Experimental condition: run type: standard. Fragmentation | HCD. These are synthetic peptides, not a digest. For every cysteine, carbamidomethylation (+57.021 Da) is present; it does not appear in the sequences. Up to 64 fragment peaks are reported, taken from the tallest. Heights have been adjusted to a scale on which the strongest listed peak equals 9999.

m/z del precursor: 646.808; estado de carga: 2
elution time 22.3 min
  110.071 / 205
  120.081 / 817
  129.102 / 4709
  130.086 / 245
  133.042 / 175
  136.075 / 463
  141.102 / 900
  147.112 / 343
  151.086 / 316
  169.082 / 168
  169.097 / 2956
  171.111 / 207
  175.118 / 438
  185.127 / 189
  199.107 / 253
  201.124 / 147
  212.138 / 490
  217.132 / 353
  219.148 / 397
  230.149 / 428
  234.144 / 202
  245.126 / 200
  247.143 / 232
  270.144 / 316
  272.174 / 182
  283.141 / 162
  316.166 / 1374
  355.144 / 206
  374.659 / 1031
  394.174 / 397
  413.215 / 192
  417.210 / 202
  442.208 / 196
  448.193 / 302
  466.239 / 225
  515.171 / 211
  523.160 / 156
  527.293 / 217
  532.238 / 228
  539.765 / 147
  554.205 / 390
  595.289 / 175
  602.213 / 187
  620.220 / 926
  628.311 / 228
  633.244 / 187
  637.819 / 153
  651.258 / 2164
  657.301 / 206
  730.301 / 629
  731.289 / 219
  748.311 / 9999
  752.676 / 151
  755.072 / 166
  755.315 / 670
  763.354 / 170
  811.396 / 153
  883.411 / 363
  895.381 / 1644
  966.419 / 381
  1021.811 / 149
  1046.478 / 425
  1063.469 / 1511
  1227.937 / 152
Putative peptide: KTPAFPPCCSK
ID confidence: 99%
Modified residues: only the fixed ones | Calculated monoisotopic mass: 1291.6053 Da | Measured neutral mass: 1291.601 Da | Residues the ladder does not order: K1-T2
Annotation:
120.081: imm. F
129.102: y(1)-H2O
130.086: y(1)-NH3
133.042: imm. C(cam)
141.102: int PA-CO
147.112: y(1)
169.097: int PA
171.111: int TP-CO
199.107: int TP
212.138: b(2)-H2O
217.132: int FP-CO
230.149: b(2)
234.144: y(2)
245.126: int FP
270.144: int TPA
316.166: int PAF
355.144: int PPC
374.659: y(6)++
394.174: y(3)
413.215: int PAFP
417.210: int TPAF
448.193: y(7)++
515.171: int PPCC
527.293: b(5)-H2O
532.238: y(9)++
554.205: y(4)
633.244: y(5)-H2O
651.258: y(5)
730.301: y(6)-H2O
731.289: y(6)-NH3
748.311: y(6)
895.381: y(7)
966.419: y(8)
1063.469: y(9)